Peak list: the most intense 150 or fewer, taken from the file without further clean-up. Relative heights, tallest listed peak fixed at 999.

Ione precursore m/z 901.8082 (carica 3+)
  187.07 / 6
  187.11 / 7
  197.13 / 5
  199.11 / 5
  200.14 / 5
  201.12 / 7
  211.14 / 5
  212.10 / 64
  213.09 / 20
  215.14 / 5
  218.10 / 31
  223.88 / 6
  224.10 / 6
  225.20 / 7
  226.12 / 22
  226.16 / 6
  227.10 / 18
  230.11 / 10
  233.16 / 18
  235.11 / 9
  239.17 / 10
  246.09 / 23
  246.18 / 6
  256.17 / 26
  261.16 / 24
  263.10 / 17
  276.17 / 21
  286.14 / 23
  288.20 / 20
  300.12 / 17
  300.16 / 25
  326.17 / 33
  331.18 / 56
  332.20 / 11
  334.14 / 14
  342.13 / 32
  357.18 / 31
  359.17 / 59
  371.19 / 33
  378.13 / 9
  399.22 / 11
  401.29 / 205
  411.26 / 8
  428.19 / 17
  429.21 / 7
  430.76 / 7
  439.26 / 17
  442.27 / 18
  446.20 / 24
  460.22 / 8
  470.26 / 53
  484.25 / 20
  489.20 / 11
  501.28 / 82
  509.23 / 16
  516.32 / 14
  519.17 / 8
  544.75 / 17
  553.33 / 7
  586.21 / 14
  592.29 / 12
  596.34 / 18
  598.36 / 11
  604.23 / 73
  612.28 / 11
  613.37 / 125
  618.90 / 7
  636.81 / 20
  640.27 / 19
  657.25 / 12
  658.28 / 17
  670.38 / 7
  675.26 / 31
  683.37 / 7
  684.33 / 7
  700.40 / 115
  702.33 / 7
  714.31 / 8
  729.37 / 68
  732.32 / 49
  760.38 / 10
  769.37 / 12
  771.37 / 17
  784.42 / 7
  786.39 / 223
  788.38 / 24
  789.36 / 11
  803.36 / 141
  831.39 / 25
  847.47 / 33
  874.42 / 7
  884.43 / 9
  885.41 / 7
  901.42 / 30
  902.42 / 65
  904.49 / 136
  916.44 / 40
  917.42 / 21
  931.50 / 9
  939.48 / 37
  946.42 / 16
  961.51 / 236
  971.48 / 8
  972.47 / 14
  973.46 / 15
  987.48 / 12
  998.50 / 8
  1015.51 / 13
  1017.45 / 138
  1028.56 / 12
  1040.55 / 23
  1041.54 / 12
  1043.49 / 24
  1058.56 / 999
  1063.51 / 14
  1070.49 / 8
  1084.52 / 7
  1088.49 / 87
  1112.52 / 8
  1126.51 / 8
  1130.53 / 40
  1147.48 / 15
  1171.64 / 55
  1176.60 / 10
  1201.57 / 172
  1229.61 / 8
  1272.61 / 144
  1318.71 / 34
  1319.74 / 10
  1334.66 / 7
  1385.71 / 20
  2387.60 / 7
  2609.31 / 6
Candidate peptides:
1. AIADVKPEDFDALFLPGGFSPDILR [very strong, 99%]
Monoisotopic mass: 2702.3956 Da; Mass error: +2.7 ppm; Cleavages seen: 18 of 24; Protein: Intracellular protease, PfpI family protein (BG04_2657, A0A0B6AU55); Taxon: Priestia megaterium; Precursor neutral mass: 2702.403 Da
Fragment ions:
int AD	187.07
int PE-CO	199.11
int LP	211.14
int PGG	212.10
int PD	213.09
int KP	226.16
int PE	227.10
int LF-CO	233.16
int FS	235.11
b3	256.17
int LF	261.16
int DF	263.10
int ADV	286.14
y2	288.20
int SPD	300.12
int IAD	300.16
int PDI	326.17
int ALF	332.20
int FDA	334.14
int PED	342.13
int PGGF	359.17
b4	371.19
int IADV	399.22
y3	401.29
int PDIL	439.26
a5	442.27
int PGGFS	446.20
b5	470.26
int PEDF	489.20
y4	516.32
b11-H2O++	592.29
y5-NH3	596.34
b6	598.36
int PEDFD	604.23
y5	613.37
b12++	636.81
int PEDFDA	675.26
y6-NH3	683.37
y6	700.40
y7	847.47
y8	904.49
b9	939.48
y9	961.51
y10-H2O	1040.55
y10-NH3	1041.54
y10	1058.56
y11	1171.64
b11	1201.57
b12	1272.61
y12	1318.71
b13	1385.71

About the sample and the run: The sample is from Priestia megaterium NBRC 15308 = ATCC 14581. Proteomic analysis of Priestia megaterium cells on a Q Exactive mass spectrometer. Digestion of the proteins employed trypsin. Data were collected on Q Exactive.